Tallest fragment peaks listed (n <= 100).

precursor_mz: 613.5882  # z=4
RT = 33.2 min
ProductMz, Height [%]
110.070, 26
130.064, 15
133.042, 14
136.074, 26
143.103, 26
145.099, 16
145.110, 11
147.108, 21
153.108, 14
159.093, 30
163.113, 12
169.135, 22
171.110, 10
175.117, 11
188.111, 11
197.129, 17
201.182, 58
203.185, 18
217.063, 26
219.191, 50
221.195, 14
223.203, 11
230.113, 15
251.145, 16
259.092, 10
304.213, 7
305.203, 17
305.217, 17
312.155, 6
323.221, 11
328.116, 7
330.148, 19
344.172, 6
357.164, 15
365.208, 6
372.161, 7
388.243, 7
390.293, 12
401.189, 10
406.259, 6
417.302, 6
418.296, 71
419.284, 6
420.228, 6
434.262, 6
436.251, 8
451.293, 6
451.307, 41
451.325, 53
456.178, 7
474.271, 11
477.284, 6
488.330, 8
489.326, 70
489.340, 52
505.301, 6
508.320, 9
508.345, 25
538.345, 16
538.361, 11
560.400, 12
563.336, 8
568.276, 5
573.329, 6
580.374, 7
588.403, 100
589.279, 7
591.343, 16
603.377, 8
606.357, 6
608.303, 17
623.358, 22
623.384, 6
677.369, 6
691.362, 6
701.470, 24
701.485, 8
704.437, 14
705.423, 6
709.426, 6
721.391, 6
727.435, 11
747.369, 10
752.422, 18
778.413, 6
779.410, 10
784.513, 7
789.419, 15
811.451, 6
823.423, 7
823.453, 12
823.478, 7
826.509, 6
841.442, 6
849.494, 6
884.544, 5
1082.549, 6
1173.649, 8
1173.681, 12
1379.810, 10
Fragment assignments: 451.33 = y1 | 508.35 = y2 | 623.36 = y3 | 752.42 = y4 | 823.45 = y5 | 1082.55 = y7 | 418.30 = b1 | 489.34 = b2 | 588.40 = b3 | 701.49 = b4 | 1173.68 = b9 | 784.51 = b5-H2O | 560.40 = a3 | 312.16 = int DPV
Peptide: [iTRAQ8plex]-IAVITQGADPVC[Carbamidomethyl]VAEDGK[iTRAQ8plex]
P(correct): 0.99
Alternatives: none close
Formula: C92[13C]14H179N27[15N]2O34S
Calculated mass: 2450.3300 Da
Mass error: -2.6 ppm
Share of listed intensity explained: 26%
Backbone bonds with an ion: 11 of 17
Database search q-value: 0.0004
Protein match: Adenosine kinase (Ahy_A02g005504, A0A445E7D6)
Neutral mass: 2450.324 Da

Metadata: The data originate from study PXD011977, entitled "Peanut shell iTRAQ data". Sample origin: Arachis hypogaea. The protein sample was treated with trypsin for digestion. Run on TripleTOF 5600.